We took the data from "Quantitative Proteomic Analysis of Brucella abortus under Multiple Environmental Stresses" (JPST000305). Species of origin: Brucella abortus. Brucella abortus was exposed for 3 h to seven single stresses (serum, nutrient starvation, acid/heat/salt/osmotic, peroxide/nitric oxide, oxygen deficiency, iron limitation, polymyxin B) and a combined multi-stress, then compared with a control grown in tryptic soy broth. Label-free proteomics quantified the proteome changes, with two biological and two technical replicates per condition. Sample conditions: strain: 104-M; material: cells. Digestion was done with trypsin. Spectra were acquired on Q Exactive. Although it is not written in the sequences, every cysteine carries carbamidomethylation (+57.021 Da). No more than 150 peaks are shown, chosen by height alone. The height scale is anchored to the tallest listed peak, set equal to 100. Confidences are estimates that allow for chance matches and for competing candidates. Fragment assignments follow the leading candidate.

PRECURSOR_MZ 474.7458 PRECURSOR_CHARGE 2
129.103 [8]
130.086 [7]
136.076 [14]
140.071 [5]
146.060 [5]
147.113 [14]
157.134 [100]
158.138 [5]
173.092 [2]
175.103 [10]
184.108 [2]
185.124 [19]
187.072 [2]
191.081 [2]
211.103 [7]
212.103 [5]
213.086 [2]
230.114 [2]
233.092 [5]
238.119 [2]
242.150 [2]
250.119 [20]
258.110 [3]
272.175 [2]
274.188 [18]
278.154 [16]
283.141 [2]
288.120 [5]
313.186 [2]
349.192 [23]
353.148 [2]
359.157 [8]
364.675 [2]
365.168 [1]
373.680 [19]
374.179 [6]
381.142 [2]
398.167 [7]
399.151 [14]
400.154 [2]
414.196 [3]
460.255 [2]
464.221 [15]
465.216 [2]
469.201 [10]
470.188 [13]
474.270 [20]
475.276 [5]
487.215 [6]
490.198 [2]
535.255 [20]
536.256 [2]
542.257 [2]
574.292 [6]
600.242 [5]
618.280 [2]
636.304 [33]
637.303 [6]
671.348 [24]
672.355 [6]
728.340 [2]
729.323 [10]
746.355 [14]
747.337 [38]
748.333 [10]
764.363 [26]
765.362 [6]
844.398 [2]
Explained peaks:
y_1-H2O 129.103
y_1-NH3 130.086
y_1 147.113
a_2 157.134
a_2 isotope 158.138
TA internal 173.092
AD internal 187.072
QT-H2O internal 212.103
QT internal 230.114
IQ internal 242.150
ADA internal 258.110
y_2 278.154
TAD internal 288.120
b_3 313.186
y_3 349.192
TADA internal 359.157
y_7-H2O++ 373.680
y_7-H2O++ isotope 374.179
y_4 464.221
y_5 535.255
y_5 isotope 536.256
y_6 636.304
y_6 isotope 637.303
y_7-H2O 746.355
y_7-NH3 747.337
y_7 764.363
y_7 isotope 765.362
Ranked matches:
- AIQTADAMK (prob. 99%)
Mods: none
Share of listed intensity explained: 59%
Bond coverage: 7 of 8
Protein: Urease subunit alpha 2 (ureC2, Q57CE8)
Residues: 380-388
Neutral mass: 947.477 Da